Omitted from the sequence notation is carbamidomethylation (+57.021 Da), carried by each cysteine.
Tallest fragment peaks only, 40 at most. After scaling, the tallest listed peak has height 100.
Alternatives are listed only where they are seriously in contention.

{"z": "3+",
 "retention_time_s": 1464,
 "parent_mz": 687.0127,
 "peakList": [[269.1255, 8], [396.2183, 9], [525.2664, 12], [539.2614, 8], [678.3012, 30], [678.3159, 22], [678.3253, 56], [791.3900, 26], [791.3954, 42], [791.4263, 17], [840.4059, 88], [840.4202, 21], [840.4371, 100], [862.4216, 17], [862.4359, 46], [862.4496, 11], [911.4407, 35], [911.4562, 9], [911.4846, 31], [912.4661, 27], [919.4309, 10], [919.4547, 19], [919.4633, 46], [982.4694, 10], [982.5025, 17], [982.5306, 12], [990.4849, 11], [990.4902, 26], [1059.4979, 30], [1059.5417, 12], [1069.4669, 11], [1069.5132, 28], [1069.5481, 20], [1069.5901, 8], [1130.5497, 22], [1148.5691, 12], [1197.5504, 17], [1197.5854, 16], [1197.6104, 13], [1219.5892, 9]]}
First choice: HETPVNLAGASAAPAFNYTK
Posterior probability: 90%
Alternatives: none
Modifications: none
Theoretical neutral mass: 2058.0171 Da
Error: -0.4 ppm
Matched intensity: 35%
Bonds covered: 9 of 19
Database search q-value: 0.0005
Measured neutral mass: 2058.016 Da
Ions assigned: 525.2664 y4, 539.2614 b11(2+), 678.3159 b6, 791.3954 b7, 840.4202 y7, 862.4359 b8, 911.4562 y8, 919.4633 b9, 982.5025 y9, 990.4902 b10, 1059.5417 b11-18, 1069.5481 y10, 1130.5497 b12-18, 1148.5691 b12, 1197.5854 y12, 1219.5892 b13

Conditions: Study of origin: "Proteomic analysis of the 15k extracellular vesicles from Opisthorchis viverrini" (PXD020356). Sample organism: Opisthorchis viverrini. Proteins were subjected to digestion with trypsin. The mass spectrometer used for acquisition was TripleTOF 6600.